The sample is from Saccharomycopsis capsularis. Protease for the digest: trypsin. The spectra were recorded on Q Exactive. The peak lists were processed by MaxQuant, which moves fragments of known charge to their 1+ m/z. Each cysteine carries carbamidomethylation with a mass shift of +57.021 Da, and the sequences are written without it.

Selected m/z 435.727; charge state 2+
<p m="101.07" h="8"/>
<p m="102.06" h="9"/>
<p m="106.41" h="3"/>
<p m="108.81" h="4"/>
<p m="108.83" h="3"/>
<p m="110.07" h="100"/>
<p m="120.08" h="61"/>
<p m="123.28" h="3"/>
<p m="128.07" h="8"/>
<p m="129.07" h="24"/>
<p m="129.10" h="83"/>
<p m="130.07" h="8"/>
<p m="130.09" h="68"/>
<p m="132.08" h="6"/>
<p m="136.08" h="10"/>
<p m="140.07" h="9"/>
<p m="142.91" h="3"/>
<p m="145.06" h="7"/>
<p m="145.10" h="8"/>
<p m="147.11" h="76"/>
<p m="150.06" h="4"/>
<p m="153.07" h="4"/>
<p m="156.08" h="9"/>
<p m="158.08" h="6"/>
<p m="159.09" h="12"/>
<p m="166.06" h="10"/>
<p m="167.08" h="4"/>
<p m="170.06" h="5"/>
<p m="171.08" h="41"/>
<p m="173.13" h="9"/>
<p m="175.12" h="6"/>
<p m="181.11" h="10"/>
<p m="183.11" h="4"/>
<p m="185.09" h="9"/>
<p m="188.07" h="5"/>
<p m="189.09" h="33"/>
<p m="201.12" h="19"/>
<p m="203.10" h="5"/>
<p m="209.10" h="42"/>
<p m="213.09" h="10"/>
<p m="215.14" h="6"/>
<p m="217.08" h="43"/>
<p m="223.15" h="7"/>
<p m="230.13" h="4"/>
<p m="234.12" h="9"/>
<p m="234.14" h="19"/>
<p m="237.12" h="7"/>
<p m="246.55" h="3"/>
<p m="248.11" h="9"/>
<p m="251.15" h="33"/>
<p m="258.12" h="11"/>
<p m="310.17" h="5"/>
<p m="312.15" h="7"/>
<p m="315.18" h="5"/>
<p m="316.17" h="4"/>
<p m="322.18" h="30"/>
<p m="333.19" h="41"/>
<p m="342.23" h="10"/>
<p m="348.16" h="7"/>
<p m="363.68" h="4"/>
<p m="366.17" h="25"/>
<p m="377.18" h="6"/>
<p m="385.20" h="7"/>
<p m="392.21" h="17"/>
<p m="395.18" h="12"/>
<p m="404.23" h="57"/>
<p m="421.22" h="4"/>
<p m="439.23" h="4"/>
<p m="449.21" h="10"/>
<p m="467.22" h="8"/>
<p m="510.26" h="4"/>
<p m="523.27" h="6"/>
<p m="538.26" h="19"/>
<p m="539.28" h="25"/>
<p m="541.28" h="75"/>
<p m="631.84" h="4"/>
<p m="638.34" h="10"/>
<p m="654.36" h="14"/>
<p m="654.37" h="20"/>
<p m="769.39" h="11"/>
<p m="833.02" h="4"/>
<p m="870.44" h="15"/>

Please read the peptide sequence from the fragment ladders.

Neutral mass 869.439 Da (precursor m/z 435.727, 2+).

Series: y; read from: C-terminus; start: water plus a proton (19.018):
y1 147.11: +128.09 = K
y2 333.19: +186.08 = W
y3 404.23: +71.04 = A
y4 541.28: +137.05 = H
y5 654.37: +113.09 = L/I
y6 769.39: +115.02 = D
MH+ - last y ion: 101.06 = T

The b ions, taken from the N-terminus, build up from a proton (1.007):
b2 217.08: +216.07 = a gap consistent with D + T, or E + S
b4 467.22: +250.14 = a gap consistent with H + L/I
b5 538.26: +71.04 = A
Final b -> MH+ less water: 314.18 = a gap consistent with K + W

The matched peptide is TDLHAWK, calculated mass 869.440 Da. The ladders do not distinguish L from I.

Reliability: 0.99
Explained peaks: y1+ (147.11) | y2+ (333.19) | y3+ (404.23) | y4+ (541.28) | y5+ (654.37) | y6+ (769.39) | y6++ (385.20) | b2+ (217.08) | b4+ (467.22) | b5+ (538.26) | y1-H2O+ (129.10) | y1-NH3+ (130.09) | y2-H2O+ (315.18) | y2-NH3+ (316.17) | y4-H2O+ (523.27) | b3-H2O+ (312.15) | b4-H2O+ (449.21) | a2+ (189.09) | a4+ (439.23) | a5+ (510.26) | p+ (870.44) | internal HA-CO (181.11) | internal HA (209.10) | internal LH-CO (223.15) | internal AW-CO (230.13) | internal LH (251.15) | internal AW (258.12) | internal LHA (322.18) | internal DLH (366.17) | internal HAW (395.18) | H immonium (110.07) | W immonium (159.09)